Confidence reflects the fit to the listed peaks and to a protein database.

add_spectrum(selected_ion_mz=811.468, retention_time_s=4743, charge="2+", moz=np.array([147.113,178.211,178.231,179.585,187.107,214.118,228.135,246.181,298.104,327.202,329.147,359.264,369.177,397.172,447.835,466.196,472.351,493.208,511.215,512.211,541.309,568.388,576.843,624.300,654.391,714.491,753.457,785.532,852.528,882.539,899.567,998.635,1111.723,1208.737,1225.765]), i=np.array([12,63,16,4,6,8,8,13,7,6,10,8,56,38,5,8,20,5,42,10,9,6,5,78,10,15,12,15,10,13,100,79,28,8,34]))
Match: (pyro)-QADVNLVNAK(gg)LLVK
Certainty: high, 99%
Competing matches: none found
Modifications: cyclisation to pyroglutamate on the N-terminus and a diglycine remnant of ubiquitin on K10 | Theoretical neutral mass: 1620.9199 Da | Share of listed intensity explained: 80% | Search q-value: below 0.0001 | Source protein: D-3-phosphoglycerate dehydrogenase (PHGDH, O43175) | Position in protein: 385-398 | Order not fixed by the main ion series: Q1-D3
Fragment assignments:
  147.113 y1+
  246.181 y2+
  359.264 y3+
  472.351 y4+
  714.491 y5+
  785.532 y6+
  899.567 y7+
  998.635 y8+
  1111.723 y9+
  1225.765 y10+
  298.104 b3+
  397.172 b4+
  511.215 b5+
  624.300 b6+
  882.539 y7-NH3+
  1208.737 y10-NH3+
  493.208 b5-H2O+
  369.177 a4+
  214.118 VN internal
  228.135 NL internal
  327.202 VNL internal
  329.147 DVN internal
  541.309 NAK(gg)L internal

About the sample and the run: Organism(s): Homo sapiens. The sample: strain: HEK293T; material: cells; genotype: mysterin wild type overexpression; extract: K-ε-GG ubiquitin remnant peptide enrichment. Cleavage enzyme: trypsin. Precursors were fragmented using HCD; instrument: Orbitrap Fusion Lumos.